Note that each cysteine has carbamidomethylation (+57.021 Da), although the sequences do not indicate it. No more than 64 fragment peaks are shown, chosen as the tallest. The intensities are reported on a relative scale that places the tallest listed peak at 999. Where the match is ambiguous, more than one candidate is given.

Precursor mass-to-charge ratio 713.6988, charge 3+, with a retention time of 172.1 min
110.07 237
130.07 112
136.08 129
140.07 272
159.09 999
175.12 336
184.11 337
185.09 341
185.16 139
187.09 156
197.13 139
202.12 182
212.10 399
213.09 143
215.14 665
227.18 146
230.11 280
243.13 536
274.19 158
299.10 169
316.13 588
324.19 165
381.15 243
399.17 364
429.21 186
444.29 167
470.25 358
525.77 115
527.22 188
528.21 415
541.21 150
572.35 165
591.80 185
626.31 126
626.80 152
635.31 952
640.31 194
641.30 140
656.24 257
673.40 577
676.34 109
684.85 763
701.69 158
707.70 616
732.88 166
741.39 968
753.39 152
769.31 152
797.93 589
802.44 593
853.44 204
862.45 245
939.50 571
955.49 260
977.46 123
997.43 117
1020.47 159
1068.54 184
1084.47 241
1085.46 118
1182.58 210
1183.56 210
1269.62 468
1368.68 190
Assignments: 175.12 = y1 | 274.19 = y2 | 444.29 = y4 | 572.35 = y5 | 673.40 = y6 | 802.44 = y7 | 939.50 = y8 | 470.25 = y8²⁺ | 1068.54 = y9 | 1182.58 = y10 | 591.80 = y10²⁺ | 1269.62 = y11 | 635.31 = y11²⁺ | 1368.68 = y12 | 684.85 = y12²⁺ | 741.39 = y13²⁺ | 797.93 = y14²⁺ | 862.45 = y15²⁺ | 955.49 = y16²⁺ | 230.11 = b2 | 525.77 = y9-H2O²⁺ | 626.31 = y11-H2O²⁺ | 626.80 = y11-NH3²⁺ | 676.34 = y12-NH3²⁺ | 732.88 = y13-NH3²⁺ | 212.10 = b2-H2O | 213.09 = b2-NH3 | 399.17 = b3-NH3 | 527.22 = b4-H2O | 528.21 = b4-NH3 | 640.31 = b5-H2O | 641.30 = b5-NH3 | 753.39 = b6-H2O | 853.44 = b7-NH3 | 1183.56 = b10-NH3 | 202.12 = a2 | 707.70 = parent-H2O³⁺ | 215.14 = EI-CO internal | 227.18 = IL internal | 243.13 = EI internal | 316.13 = WE internal | 381.15 = NEH internal | 429.21 = WEI internal | 110.07 = Imm-H | 159.09 = Imm-W
Peptide: QTWEILVSNEHETQAVVR
Conf.: firm, 99%
Modifications: none | Elemental formula: C93H147N27O31 | Monoisotopic mass: 2138.0756 Da | Bonds covered: 15 of 17 | Protein: Fascin-3 (FSCN3, Q9NQT6) | Residues: 48-65 | Residues the ladder does not order: Q1-T2, A15-V16

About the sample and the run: Sample organism: Homo sapiens. Recorded for this sample: material: ejaculated spermatozoa. Peptides were generated by digestion with trypsin. Fragmentation by HCD.